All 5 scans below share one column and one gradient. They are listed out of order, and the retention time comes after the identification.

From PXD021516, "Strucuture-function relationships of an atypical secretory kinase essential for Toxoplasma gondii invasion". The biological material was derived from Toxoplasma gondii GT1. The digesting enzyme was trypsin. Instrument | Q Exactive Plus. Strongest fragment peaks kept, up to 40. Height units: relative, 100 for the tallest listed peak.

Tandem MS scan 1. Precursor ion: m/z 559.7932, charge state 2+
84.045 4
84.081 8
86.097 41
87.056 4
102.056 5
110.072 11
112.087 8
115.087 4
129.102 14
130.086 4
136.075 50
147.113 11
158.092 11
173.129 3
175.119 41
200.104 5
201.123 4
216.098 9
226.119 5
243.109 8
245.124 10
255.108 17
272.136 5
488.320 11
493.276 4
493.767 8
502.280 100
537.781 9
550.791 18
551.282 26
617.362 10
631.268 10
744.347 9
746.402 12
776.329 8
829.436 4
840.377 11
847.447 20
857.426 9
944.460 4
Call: DRTEEILSR
Conf.: 99%
Close rivals: nothing close
Peak labels:
84.045 4 Imm-E-H2O
84.081 8 n/a
86.097 41 Imm-L/I
87.056 4 n/a
102.056 5 Imm-E
110.072 11 n/a
112.087 8 Imm-R-NH3
115.087 4 n/a
129.102 14 n/a
130.086 4 n/a
136.075 50 n/a
147.113 11 n/a
158.092 11 y1-NH3
173.129 3 int(LS-CO)
175.119 41 y1
200.104 5 n/a
201.123 4 int(LS)
216.098 9 n/a
226.119 5 n/a
243.109 8 n/a
245.124 10 y2-NH3
255.108 17 b2-NH3
272.136 5 b2
488.320 11 y4
493.276 4 y8-H2O²⁺
493.767 8 y8-NH3²⁺
502.280 100 y8²⁺
537.781 9 n/a
550.791 18 p-H2O²⁺
551.282 26 p-NH3²⁺
617.362 10 y5
631.268 10 b5
744.347 9 b6
746.402 12 y6
776.329 8 n/a
829.436 4 y7-H2O
840.377 11 n/a
847.447 20 y7
857.426 9 b7
944.460 4 b8
RT: 25.4 min

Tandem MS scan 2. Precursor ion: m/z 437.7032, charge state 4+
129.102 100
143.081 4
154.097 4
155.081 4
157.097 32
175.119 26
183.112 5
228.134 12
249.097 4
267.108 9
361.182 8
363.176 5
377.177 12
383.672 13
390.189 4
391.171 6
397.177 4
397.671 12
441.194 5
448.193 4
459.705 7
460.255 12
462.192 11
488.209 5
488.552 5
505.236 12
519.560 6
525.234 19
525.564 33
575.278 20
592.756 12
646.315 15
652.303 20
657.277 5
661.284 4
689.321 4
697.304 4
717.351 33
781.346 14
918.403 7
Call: GVQAAHHEHEFQSDR
Conf.: 99%
Close rivals: nothing close
Peak labels:
129.102 100 a2
143.081 4 int(AA)
154.097 4 n/a
155.081 4 n/a
157.097 32 b2
175.119 26 y1
183.112 5 n/a
228.134 12 int(VQ)
249.097 4 int(HE-H2O)
267.108 9 int(HE)
361.182 8 n/a
363.176 5 n/a
377.177 12 y3
383.672 13 n/a
390.189 4 n/a
391.171 6 n/a
397.177 4 n/a
397.671 12 n/a
441.194 5 y10³⁺
448.193 4 n/a
459.705 7 y7²⁺
460.255 12 n/a
462.192 11 n/a
488.209 5 y4-NH3
488.552 5 y12³⁺
505.236 12 y4
519.560 6 n/a
525.234 19 b14³⁺
525.564 33 b14³⁺ 13C
575.278 20 n/a
592.756 12 y9²⁺
646.315 15 n/a
652.303 20 y5
657.277 5 n/a
661.284 4 y10²⁺
689.321 4 n/a
697.304 4 n/a
717.351 33 n/a
781.346 14 y6
918.403 7 y7
RT: 20.7 min

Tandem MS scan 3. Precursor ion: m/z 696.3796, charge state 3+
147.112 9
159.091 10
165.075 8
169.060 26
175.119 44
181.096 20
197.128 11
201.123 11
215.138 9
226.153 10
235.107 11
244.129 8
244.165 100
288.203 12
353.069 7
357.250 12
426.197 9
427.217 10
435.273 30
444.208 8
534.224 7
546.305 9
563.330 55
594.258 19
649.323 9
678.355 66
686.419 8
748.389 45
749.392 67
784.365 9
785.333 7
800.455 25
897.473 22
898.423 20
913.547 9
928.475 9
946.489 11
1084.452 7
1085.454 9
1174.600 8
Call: DKYIEVPTVELNDTIIPK
Conf.: 99%
Close rivals: nothing close
Peak labels:
147.112 9 y1
159.091 10 n/a
165.075 8 n/a
169.060 26 n/a
175.119 44 n/a
181.096 20 n/a
197.128 11 n/a
201.123 11 n/a
215.138 9 n/a
226.153 10 y2-H2O
235.107 11 n/a
244.129 8 b2
244.165 100 y2
288.203 12 n/a
353.069 7 n/a
357.250 12 y3
426.197 9 n/a
427.217 10 int(EVPT)
435.273 30 n/a
444.208 8 int(LNDT)
534.224 7 n/a
546.305 9 n/a
563.330 55 n/a
594.258 19 n/a
649.323 9 b5
678.355 66 n/a
686.419 8 y6
748.389 45 b6
749.392 67 n/a
784.365 9 n/a
785.333 7 n/a
800.455 25 y7
897.473 22 n/a
898.423 20 n/a
913.547 9 y8
928.475 9 b8-H2O
946.489 11 b8
1084.452 7 n/a
1085.454 9 n/a
1174.600 8 b10
RT: 49.3 min

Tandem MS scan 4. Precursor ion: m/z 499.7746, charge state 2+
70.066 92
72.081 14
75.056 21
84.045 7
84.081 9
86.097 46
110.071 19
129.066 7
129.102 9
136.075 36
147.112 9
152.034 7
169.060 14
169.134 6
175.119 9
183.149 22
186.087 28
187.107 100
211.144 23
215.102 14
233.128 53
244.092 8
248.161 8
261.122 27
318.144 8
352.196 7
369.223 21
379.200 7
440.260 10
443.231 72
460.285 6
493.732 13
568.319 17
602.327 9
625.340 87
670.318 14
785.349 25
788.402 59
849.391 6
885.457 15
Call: IPYGGAAPPR
Conf.: 99%
Close rivals: nothing close
Peak labels:
70.066 92 Imm-P
72.081 14 n/a
75.056 21 n/a
84.045 7 n/a
84.081 9 n/a
86.097 46 Imm-L/I
110.071 19 n/a
129.066 7 int(GA)
129.102 9 n/a
136.075 36 Imm-Y
147.112 9 n/a
152.034 7 n/a
169.060 14 n/a
169.134 6 n/a
175.119 9 y1
183.149 22 a2
186.087 28 int(GGA)
187.107 100 n/a
211.144 23 b2
215.102 14 n/a
233.128 53 int(PY-CO)
244.092 8 n/a
248.161 8 n/a
261.122 27 int(PY)
318.144 8 int(PYG)
352.196 7 y3-NH3
369.223 21 y3
379.200 7 n/a
440.260 10 y4
443.231 72 y9²⁺
460.285 6 n/a
493.732 13 n/a
568.319 17 y6
602.327 9 n/a
625.340 87 y7
670.318 14 n/a
785.349 25 n/a
788.402 59 y8
849.391 6 n/a
885.457 15 y9
RT: 25.7 min

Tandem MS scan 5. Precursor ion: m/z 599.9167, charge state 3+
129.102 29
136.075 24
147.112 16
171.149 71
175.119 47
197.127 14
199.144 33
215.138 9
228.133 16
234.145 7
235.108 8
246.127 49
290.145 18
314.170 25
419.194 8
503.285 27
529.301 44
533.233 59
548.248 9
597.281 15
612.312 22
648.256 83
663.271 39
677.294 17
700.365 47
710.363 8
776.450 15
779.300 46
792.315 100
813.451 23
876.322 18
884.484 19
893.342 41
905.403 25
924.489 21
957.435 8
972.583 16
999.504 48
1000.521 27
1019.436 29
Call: DFREDELNMDNEDR
Conf.: 99%
Close rivals: nothing close
Peak labels:
129.102 29 n/a
136.075 24 n/a
147.112 16 n/a
171.149 71 n/a
175.119 47 y1
197.127 14 n/a
199.144 33 n/a
215.138 9 n/a
228.133 16 int(LN)
234.145 7 n/a
235.108 8 a2
246.127 49 n/a
290.145 18 y2
314.170 25 n/a
419.194 8 y3
503.285 27 n/a
529.301 44 n/a
533.233 59 y4
548.248 9 b4
597.281 15 n/a
612.312 22 n/a
648.256 83 y5
663.271 39 b5
677.294 17 n/a
700.365 47 n/a
710.363 8 n/a
776.450 15 n/a
779.300 46 y6
792.315 100 b6
813.451 23 n/a
876.322 18 y7-NH3
884.484 19 n/a
893.342 41 y7
905.403 25 b7
924.489 21 n/a
957.435 8 n/a
972.583 16 n/a
999.504 48 n/a
1000.521 27 n/a
1019.436 29 b8
RT: 34.8 min